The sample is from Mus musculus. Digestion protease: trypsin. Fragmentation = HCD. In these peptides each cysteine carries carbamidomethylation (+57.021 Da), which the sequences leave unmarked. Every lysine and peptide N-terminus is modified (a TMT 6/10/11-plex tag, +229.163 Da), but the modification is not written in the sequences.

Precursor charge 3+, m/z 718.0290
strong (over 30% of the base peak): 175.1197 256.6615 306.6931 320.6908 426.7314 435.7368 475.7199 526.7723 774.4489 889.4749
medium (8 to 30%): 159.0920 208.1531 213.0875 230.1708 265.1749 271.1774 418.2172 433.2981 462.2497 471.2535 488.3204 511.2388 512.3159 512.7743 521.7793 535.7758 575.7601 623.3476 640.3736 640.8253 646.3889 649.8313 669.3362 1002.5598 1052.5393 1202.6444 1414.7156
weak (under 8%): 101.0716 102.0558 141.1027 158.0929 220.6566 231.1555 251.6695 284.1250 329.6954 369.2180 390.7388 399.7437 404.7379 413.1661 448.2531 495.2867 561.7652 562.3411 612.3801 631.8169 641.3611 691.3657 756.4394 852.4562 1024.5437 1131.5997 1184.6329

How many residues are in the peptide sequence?
Residues: 18.

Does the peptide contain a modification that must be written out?
Modified: yes (phosphorylation on S3).

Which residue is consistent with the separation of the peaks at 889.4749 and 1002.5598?
The interval measures 113.0849 and matches leucine or isoleucine (L/I), residue mass 113.0841.

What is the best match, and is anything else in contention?
* RGS[+79.9663]QPDAELDGAGTSLLR [99%]

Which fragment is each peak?
101.0716 imm Q, 102.0558 imm E, 158.0929 y(1)-NH3, 175.1197 y(1), 213.0875 int(PD), 230.1708 tag ion, 256.6615 b(3)-H3PO4²⁺, 271.1774 y(2)-NH3, 284.1250 int(PDA), 320.6908 b(4)-H3PO4²⁺, 369.2180 b(5)-H3PO4²⁺, 413.1661 int(PDAE), 426.7314 b(6)-H3PO4²⁺, 462.2497 b(7)-H3PO4²⁺, 475.7199 b(6)²⁺, 488.3204 y(4), 511.2388 b(7)²⁺, 512.3159 b(3)-H3PO4, 526.7723 b(8)-H3PO4²⁺, 575.7601 b(8)²⁺, 640.3736 b(4)-H3PO4, 640.8253 b(10)-H3PO4²⁺, 646.3889 y(6), 669.3362 b(11)-H3PO4²⁺, 756.4394 y(8)-H2O, 774.4489 y(8), 852.4562 b(6)-H3PO4, 889.4749 y(9), 1002.5598 y(10), 1052.5393 b(8)-H3PO4, 1131.5997 y(11), 1184.6329 y(12)-H2O, 1202.6444 y(12), 1414.7156 y(14)

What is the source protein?
Proline-rich transmembrane protein 3 (Prrt3, Q6PE13), residues 843 to 860.